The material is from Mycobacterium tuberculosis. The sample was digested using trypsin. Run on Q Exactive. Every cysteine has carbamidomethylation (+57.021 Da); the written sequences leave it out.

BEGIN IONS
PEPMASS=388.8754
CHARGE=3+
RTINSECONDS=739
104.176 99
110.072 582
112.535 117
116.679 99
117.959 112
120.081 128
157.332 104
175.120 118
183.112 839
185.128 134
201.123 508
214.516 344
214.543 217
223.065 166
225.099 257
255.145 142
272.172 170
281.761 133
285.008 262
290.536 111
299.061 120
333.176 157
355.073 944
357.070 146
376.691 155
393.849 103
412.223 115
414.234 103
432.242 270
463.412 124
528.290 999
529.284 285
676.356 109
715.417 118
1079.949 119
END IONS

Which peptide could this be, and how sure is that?
EVLASHGAQPR
Conf.: firm
Alternative assignments: n/a

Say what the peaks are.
[(110.072, "immonium H"), (175.120, "y_1"), (201.123, "a_2"), (255.145, "y_2-NH3"), (272.172, "y_2"), (333.176, "y_6++"), (376.691, "y_7++"), (528.290, "y_5")]